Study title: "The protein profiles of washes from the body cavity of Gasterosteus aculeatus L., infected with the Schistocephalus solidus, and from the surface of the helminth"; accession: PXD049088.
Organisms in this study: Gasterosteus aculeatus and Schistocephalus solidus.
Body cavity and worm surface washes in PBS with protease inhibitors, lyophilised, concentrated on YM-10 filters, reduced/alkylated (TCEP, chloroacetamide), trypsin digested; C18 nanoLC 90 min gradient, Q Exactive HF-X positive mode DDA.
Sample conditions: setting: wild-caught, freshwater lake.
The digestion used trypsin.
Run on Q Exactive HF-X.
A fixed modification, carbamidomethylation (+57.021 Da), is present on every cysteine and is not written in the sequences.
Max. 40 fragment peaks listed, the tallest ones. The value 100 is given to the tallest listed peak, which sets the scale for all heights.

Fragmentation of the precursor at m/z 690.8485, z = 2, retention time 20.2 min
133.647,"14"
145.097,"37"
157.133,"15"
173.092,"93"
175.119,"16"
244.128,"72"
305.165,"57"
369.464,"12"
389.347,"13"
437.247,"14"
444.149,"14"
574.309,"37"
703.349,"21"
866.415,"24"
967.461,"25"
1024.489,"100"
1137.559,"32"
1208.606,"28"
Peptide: TAALGTYEHYVR (near certain)
PTMs: none; Formula: C62H93N17O19; Theoretical neutral mass: 1379.6834 Da; Intensity explained: 80%; From protein: Apolipoprotein A-II (A0AAQ4Q1C4); Taxon: Gasterosteus aculeatus; Neutral mass: 1379.682 Da; Residues whose order the peaks leave open: T1-A2, Y10-V11
Fragment assignments:
* 175.12 = y1
* 437.25 = y3
* 574.31 = y4
* 703.35 = y5
* 866.42 = y6
* 967.46 = y7
* 1024.49 = y8
* 1137.56 = y9
* 1208.61 = y10
* 173.09 = b2
* 244.13 = b3
* 145.10 = a2